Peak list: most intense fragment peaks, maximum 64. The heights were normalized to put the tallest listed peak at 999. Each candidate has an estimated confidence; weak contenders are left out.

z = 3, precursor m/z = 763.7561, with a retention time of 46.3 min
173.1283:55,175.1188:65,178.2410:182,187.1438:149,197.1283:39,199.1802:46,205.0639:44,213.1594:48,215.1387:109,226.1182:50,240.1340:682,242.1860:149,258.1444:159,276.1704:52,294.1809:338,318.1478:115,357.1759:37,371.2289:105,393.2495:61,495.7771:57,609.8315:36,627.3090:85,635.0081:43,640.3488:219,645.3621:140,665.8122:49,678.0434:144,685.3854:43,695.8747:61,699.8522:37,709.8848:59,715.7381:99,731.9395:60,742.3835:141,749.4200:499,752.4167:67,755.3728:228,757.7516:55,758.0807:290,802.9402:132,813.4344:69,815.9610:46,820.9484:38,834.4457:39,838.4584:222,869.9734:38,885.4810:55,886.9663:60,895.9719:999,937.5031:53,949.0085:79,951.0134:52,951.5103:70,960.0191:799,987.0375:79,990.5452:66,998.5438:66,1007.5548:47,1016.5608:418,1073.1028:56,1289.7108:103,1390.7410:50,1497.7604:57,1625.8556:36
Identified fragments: internal-TL-CO at 187.1438, y3 2+ at 197.1283, internal-TL at 215.1387, b2-H2O at 240.1340, internal-LK at 242.1860, b2 at 258.1444, y2-H2O at 276.1704, y2 at 294.1809, b3 at 371.2289, y3 at 393.2495, y8 2+ at 495.7771, y10 2+ at 609.8315, y17 3+ at 640.3488, y18 3+ at 678.0434, b6 at 685.3854, y12 2+ at 695.8747, y19 3+ at 715.7381, y13 2+ at 752.4167, p-H2O 3+ at 757.7516, p-NH3 3+ at 758.0807, y14 2+ at 802.9402, b15 2+ at 820.9484, y7 at 834.4457, y15 2+ at 838.4584, y16-H2O 2+ at 886.9663, y16 2+ at 895.9719, b17 2+ at 949.0085, y17-H2O 2+ at 951.0134, y17-NH3 2+ at 951.5103, y17 2+ at 960.0191, y8 at 990.5452, b18 2+ at 998.5438, y18-H2O 2+ at 1007.5548, y18 2+ at 1016.5608, y19 2+ at 1073.1028, y12 at 1390.7410
Rank 1: [Carbamyl]-TILKDATLTALDRGQQQVFK
How sure: very likely
Molecular formula: C100H169N29O32; Monoisotopic mass: 2288.2488 Da; Precursor error: -1.0 ppm; Bonds covered: 14 of 19; Observed mass: 2288.246 Da

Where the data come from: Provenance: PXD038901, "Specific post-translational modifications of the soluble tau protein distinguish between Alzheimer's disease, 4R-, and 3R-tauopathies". The sample was taken from Homo sapiens. The sample: material: post mortem brain cortex. The enzyme used for digestion was trypsin. Which instrument and fragmentation? Orbitrap Fusion Lumos and HCD.